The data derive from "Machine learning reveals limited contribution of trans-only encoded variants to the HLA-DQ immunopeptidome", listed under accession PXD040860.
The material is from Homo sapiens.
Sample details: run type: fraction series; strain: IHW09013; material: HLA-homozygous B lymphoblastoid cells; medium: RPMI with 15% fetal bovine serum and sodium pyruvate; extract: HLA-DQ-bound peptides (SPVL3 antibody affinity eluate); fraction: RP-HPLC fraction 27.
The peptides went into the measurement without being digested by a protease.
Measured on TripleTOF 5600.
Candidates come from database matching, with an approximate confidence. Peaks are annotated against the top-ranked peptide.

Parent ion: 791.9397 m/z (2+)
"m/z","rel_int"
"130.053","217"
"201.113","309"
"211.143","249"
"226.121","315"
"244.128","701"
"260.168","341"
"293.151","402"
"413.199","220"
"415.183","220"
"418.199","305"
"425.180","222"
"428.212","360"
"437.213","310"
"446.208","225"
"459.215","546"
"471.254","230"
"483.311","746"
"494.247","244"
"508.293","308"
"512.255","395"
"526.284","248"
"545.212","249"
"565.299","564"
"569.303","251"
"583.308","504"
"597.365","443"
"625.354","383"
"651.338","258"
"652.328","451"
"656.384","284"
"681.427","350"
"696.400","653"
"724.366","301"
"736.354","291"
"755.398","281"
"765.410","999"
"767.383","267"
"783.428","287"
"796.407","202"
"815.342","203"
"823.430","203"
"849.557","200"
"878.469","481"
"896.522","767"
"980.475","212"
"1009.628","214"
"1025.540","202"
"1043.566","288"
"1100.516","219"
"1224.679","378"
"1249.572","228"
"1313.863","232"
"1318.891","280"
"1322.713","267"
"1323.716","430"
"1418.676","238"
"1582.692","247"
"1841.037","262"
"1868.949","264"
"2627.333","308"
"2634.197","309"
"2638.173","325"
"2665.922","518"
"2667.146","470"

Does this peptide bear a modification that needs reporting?
None.

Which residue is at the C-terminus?
The residue is glutamine (Q).

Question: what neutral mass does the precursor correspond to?
Computed: 1581.865 Da. Method: (m/z − 1.00728) × 2.

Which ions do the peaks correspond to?
y2 = 260.168; y4 = 446.208; b2 = 211.143; b5 = 526.284; b6 = 625.354; b7 = 696.400; b8 = 783.428; b9 = 896.522; b10 = 1009.628; b13 = 1323.716; y1-NH3 = 130.053; y4-H2O = 428.212; b5-H2O = 508.293; b8-H2O = 765.410; b9-H2O = 878.469; a6 = 597.365; internal PVSE = 413.199; internal PVSEVA = 583.308

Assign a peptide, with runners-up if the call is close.
LPVSEVASILQADLQ (99%)

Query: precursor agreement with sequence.
The calculated m/z is 791.9380, so the error is +2.2 ppm.

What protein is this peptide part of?
Calcium-transporting ATPase type 2C member 1 (ATP2C1, P98194), residues 29 to 43.